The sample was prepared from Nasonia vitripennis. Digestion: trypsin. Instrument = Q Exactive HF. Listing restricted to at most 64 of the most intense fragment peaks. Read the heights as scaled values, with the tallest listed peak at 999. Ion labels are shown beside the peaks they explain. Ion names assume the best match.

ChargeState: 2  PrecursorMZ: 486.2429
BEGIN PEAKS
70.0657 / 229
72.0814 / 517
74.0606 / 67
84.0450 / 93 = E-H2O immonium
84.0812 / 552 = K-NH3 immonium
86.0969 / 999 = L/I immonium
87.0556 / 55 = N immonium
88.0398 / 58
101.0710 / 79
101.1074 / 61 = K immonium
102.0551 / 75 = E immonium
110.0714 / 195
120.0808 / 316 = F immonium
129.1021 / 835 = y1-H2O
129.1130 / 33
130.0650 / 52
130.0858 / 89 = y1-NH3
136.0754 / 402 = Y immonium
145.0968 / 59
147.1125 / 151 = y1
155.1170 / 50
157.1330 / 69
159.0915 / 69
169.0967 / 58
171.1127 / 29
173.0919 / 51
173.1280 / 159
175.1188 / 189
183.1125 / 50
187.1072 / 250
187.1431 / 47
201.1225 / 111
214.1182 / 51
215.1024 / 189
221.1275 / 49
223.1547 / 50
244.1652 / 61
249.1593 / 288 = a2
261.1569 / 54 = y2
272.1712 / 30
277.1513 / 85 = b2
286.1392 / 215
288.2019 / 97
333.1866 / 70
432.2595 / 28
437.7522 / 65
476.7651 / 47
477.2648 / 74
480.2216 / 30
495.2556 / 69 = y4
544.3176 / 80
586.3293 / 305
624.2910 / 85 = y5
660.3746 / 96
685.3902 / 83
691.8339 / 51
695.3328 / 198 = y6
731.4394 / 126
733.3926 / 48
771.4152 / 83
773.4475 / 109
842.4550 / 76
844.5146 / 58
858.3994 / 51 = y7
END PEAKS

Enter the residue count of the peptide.
Length: 8 residues.

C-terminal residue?
K = lysine.

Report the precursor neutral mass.
Take the m/z, subtract 1.00728, multiply what remains by 2, and you get 970.471 Da.

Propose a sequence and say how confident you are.
IYAESFNK
Match confidence: 90%